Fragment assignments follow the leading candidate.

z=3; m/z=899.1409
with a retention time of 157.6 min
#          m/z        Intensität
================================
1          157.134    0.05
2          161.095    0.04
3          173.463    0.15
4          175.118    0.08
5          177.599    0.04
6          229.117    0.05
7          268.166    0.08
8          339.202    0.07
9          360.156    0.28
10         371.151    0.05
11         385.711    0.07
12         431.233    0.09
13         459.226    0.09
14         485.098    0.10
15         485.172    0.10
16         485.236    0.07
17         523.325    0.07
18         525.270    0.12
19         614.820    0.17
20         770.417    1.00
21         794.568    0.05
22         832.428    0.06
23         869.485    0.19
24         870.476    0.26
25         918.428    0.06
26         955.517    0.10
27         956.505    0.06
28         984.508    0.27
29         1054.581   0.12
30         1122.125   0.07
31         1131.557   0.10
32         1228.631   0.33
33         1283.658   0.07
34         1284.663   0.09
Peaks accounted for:
a2+ 157.134
y1+ 175.118
LD internal 229.117
PGL internal 268.166
b4+ 339.202
PFD internal 360.156
y7++ 385.711
PFDV internal 459.226
b6+ 523.325
y11++ 614.820
y7+ 770.417
y8+ 869.485
b10+ 955.517
y9+ 984.508
b11+ 1054.581
y10+ 1131.557
y11+ 1228.631
Best match: IAPGLAADFVVLDANPFDVPANELAR
Match confidence: 90%
Formula: C123H191N31O37
Explained intensity: 68%
Bond coverage: 10 of 25
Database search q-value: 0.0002
Organism: Enterocloster hominis
Neutral mass: 2694.401 Da

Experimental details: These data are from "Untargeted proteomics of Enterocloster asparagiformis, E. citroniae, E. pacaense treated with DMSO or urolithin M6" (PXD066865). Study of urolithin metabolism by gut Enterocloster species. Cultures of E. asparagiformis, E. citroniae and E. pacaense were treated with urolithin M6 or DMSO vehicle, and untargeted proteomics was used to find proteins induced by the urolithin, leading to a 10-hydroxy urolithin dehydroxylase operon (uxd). Anaerobic cultures treated 4 h with 50 µM urolithin M6 or DMSO; cells pelleted, PBS-washed, sonicated in Tris/NaCl lysis buffer with protease inhibitors; soluble proteins analysed by untargeted LC-MS/MS on an Orbitrap Fusion. Conditions of this sample: material: cell lysate; treatment: vehicle (DMSO); time: 4 h. The proteins underwent trypsin digestion. The instrument used was Orbitrap Fusion.